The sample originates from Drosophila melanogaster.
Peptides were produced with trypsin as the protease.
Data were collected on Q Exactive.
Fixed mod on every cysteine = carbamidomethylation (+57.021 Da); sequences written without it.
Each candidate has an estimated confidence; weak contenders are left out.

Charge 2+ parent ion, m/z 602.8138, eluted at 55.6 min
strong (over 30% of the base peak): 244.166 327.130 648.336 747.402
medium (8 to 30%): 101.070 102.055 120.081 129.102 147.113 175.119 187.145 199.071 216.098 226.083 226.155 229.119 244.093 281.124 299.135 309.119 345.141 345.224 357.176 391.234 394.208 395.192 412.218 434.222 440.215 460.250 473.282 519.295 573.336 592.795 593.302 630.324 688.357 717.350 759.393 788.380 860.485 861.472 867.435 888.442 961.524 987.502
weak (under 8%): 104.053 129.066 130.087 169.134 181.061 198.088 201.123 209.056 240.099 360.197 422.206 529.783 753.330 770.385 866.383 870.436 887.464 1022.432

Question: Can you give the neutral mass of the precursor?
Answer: The neutral mass is 1203.613 Da, from (m/z − 1.00728) × 2.

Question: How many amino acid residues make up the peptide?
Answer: A total of 10 residues.

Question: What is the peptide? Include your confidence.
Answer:
1. ENTLVEQFPK, probability 99%

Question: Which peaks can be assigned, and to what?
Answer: 101.070 (imm. Q); 102.055 (a1); 120.081 (imm. F); 129.102 (y1-H2O); 130.087 (y1-NH3); 147.113 (y1); 201.123 (int(VE-CO)); 216.098 (a2); 226.083 (b2-H2O); 226.155 (y2-H2O); 229.119 (int(VE)); 244.093 (b2); 244.166 (y2); 327.130 (b3-H2O); 345.141 (b3); 357.176 (int(VEQ)); 391.234 (y3); 440.215 (b4-H2O); 519.295 (y4); 529.783 (y9-NH3++); 630.324 (y5-H2O); 648.336 (y5); 747.402 (y6); 860.485 (y7)